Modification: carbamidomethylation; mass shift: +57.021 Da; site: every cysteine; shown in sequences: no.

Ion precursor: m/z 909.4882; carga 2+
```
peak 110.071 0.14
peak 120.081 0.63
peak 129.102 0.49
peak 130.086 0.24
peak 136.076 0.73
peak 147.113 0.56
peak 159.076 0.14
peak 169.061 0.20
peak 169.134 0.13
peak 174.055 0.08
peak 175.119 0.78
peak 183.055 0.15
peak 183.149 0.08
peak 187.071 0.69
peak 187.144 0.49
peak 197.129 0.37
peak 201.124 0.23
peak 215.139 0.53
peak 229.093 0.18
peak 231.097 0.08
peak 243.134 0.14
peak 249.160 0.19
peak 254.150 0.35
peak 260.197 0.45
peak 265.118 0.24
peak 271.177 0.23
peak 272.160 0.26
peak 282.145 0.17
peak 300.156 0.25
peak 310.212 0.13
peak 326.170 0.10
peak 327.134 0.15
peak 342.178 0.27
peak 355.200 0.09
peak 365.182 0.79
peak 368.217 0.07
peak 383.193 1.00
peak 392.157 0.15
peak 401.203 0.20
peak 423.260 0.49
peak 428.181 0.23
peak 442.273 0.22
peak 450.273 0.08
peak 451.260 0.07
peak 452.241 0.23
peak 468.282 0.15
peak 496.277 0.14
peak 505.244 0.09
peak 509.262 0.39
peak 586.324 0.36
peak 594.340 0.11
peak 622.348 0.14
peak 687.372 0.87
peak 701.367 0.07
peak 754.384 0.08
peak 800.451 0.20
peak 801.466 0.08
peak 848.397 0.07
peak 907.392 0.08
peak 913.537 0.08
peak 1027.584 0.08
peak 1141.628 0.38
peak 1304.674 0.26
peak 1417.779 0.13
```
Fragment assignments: y1+ = 147.113 | y2+ = 260.197 | y3+ = 423.260 | y4+ = 586.324 | y5+ = 687.372 | y6+ = 800.451 | y7+ = 913.537 | y8+ = 1027.584 | y9+ = 1141.628 | y11+ = 1417.779 | b2+ = 187.071 | b3+ = 300.156 | b4+ = 401.203 | y1-H2O+ = 129.102 | y1-NH3+ = 130.086 | b2-H2O+ = 169.061 | b3-H2O+ = 282.145 | b4-H2O+ = 383.193 | b5-H2O+ = 496.277 | a2+ = 159.076 | a3+ = 272.160 | LT-CO internal = 187.144 | LT-H2O internal = 197.129 | LT internal = 215.139 | NN internal = 229.093 | TY internal = 265.118 | YY internal = 327.134 | NNL internal = 342.178 | YNN internal = 392.157 | TYY internal = 428.181 | LYNN internal = 505.244 | Imm-Y = 136.076
Assignment: EGLTLYNNLITYYLK
Posterior probability: 99%
Elemental formula: C86H132N18O25
Intensity explained: 63%
Bonds covered: 12 of 14
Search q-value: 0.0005

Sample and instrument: Species in the dataset: Spodoptera frugiperda and Trichoplusia ni. Protease used: trypsin. The peak lists were processed by MaxQuant, which moves fragments of known charge to their 1+ m/z.